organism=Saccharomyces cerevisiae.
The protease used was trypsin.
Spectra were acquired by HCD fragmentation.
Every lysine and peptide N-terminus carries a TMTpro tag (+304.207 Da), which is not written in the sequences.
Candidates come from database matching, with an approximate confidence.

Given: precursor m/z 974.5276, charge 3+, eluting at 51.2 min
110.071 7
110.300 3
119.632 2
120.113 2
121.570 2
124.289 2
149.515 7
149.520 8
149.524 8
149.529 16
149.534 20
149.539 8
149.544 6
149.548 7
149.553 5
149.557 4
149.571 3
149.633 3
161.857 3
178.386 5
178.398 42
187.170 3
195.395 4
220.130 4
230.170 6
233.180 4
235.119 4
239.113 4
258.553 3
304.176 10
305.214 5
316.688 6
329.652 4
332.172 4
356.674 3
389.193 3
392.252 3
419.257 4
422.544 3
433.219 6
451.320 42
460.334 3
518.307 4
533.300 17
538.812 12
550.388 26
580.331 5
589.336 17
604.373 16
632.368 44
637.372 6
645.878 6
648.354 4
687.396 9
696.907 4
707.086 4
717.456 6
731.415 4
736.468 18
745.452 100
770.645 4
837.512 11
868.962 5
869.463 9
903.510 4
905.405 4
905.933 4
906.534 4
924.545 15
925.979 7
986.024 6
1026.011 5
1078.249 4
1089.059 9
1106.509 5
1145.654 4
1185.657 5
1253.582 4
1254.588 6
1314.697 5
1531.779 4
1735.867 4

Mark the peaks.
y1 +K = 451.320 | y2 +V = 550.388 | y3 +W = 736.468 | y4 +T = 837.512 | y5 +S = 924.545 | y7 +NF = 1185.657 | y8 +E = 1314.697 | y16^2 = 1089.059 | b1 +N = 419.257 | b2 +N = 533.300 | b3 +V = 632.368 | b4 +L = 745.452 | b7^2 +PPH = 538.812 | b8^2 +T = 589.336 | b9^2 +L = 645.878 | b13^2 = 868.962 | b14^2 +N = 925.979 | y5-18 = 906.534 | b8-18^2 = 580.331 | b10-18^2 = 687.396 | a3 = 604.373 | a4 = 717.456 | int. PH = 235.119 | int. HT = 239.113 | int. PPH = 332.172 | int. PPHT = 433.219 | Imm-H = 110.071 | intact tag = 305.214 | b13^2 M+1 = 869.463

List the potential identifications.
NNVLPPHTLTSEENFSTWVK, 99%

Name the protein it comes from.
Transposon Ty2-LR2 Gag polyprotein (TY2A-LR2, P0C2J6), residues 163 to 182 (other genes whose proteins hold it: 17).

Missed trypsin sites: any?
There are none.